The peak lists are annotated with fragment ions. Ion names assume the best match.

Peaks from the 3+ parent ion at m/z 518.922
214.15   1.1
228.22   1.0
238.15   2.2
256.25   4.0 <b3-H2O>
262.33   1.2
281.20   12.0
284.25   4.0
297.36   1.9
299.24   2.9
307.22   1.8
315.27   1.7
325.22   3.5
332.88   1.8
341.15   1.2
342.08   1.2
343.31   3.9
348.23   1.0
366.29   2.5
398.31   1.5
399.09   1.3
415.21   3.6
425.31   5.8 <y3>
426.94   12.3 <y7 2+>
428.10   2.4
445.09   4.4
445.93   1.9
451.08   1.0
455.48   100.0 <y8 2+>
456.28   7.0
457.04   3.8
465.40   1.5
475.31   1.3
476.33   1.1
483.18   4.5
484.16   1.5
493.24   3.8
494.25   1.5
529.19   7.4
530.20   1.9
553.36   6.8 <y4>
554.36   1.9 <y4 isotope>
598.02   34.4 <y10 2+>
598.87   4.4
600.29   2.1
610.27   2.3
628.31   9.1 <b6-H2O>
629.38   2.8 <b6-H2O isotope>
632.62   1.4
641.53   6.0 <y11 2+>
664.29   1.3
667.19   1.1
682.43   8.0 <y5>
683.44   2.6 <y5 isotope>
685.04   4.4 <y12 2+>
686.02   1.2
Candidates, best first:
#1 EGSSWVGGIEKYSR, probability 99%
Molecular formula: C68H103N19O23
Intensity explained: 64%
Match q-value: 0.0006
Protein: Polyhydroxyalkanoate granule-associated protein GA2 (PP_5007, Q88D21)
Position in protein: 10-23
Neutral mass: 1553.744 Da
Order taken from the database: E1-G2, W5-V6, G8-I9, Y12-R14

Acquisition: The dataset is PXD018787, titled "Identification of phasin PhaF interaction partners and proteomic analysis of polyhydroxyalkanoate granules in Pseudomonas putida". Sample origin: Pseudomonas putida KT2440. Experimental condition: strain: KT2440; material: soluble cell lysate, Ni-Sepharose eluate; treatment: His6-PhaF bait pull-down; medium: M63 nitrogen-limited minimal medium with 15 mM sodium octanoate; time: 24 hours; extract: Ni-Sepharose affinity elution. Cleaved with trypsin. Peptides were fragmented with CID and the spectra were recorded on LTQ Orbitrap Velos. Low-resolution MS/MS; allow 0.5 m/z on fragment masses.